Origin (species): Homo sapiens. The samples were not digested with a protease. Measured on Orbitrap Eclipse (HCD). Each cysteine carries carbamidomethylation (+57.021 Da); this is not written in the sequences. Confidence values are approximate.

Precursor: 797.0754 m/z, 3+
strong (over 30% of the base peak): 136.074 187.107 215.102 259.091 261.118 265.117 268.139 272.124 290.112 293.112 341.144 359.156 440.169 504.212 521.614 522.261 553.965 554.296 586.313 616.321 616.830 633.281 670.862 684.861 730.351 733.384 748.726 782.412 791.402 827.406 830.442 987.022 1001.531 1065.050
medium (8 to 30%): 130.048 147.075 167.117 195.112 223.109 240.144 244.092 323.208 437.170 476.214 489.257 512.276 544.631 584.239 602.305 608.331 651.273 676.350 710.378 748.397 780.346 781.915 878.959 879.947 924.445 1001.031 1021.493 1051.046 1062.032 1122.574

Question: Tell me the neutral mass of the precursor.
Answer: M = (m/z − 1.00728) × 3 = 2388.204 Da.

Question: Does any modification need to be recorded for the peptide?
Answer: Yes. On the peptide: cyclisation to pyroglutamate on the N-terminus.

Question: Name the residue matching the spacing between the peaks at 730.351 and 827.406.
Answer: Gap 97.055: proline (P), residue mass 97.053.

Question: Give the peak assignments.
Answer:
130.048: y_1-NH3
147.075: y_1
240.144: a_2
244.092: y_2-NH3
261.118: y_2
268.139: b_2
323.208: internal PPK
616.321: b_11 2+
676.350: b_12-NH3 2+
684.861: b_12 2+
730.351: y_6
733.384: b_13 2+
781.915: b_14 2+
782.412: b_14 2+ iso1
791.402: parent-NH3 3+
827.406: y_7
830.442: b_15 2+
878.959: b_16 2+
924.445: y_8
1001.031: b_18 2+
1001.531: b_18 2+ iso1
1021.493: y_9
1065.050: b_19 2+

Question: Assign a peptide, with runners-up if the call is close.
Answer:
1) [Gln->pyro-Glu]-QRPPKPGGHHRHPPPPPFQNQ: very strong, 99%

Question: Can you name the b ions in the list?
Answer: b2, b11, b12, b13, b14, b15, b16, b18 and b19.

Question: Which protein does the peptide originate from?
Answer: Proline-rich protein 4 (PRR4, Q16378), residues 71 to 91.